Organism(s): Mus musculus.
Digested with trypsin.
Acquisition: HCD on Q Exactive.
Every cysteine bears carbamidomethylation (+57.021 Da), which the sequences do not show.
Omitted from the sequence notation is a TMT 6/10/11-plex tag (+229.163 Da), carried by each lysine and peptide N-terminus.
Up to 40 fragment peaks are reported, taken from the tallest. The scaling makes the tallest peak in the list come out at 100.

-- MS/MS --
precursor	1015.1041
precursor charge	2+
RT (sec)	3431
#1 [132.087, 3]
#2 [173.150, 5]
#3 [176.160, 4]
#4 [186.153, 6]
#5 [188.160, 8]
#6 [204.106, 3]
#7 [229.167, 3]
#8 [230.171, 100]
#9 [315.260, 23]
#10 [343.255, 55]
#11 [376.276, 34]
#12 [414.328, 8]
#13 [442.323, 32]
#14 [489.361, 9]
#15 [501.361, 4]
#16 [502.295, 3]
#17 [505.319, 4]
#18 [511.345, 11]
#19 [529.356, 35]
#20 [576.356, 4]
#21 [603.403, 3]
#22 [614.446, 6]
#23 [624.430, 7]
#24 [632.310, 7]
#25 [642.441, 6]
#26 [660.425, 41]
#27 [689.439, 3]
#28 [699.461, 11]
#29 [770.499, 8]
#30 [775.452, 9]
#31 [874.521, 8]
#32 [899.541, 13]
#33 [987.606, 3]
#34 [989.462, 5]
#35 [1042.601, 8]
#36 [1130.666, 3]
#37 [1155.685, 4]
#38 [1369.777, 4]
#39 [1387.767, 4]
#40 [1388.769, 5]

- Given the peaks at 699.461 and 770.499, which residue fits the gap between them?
  Delta = 71.038; match: alanine (A) (residue mass 71.037).

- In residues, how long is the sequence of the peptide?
  Number of residues: 15.

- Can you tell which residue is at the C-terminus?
  K (lysine).

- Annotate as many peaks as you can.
  376.276: y1 +K
489.361: y2 +L
603.403: y3 +N
660.425: y4 +G
775.452: y5 +D
874.521: y6 +V
987.606: y7 +I
1130.666: y8 +E[+14.0157]
1387.767: y11 +GAE
343.255: b1 +L
442.323: b2 +V
529.356: b3 +S
642.441: b4 +I
699.461: b5 +G
770.499: b6 +A
899.541: b7 +E
1042.601: b8 +E[+14.0157]
1155.685: b9 +I
1369.777: b11 +VD
511.345: b3-H2O
624.430: b4-H2O
315.260: a1
414.328: a2
501.361: a3
614.446: a4
230.171: intact tag
1388.769: y11 M+1

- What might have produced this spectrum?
  LVSIGAEE[+14.0157]IVDGNLK
Estimated probability: 90%
Alternatives: none

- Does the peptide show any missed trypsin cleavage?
  No.

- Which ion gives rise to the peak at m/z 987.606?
  That's y7 at m/z 987.606, in other words the last 7 residues (IVDGNLK), charge 1+.

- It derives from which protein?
  Alpha-actinin-3 (Actn3, O88990), residues 120 to 134.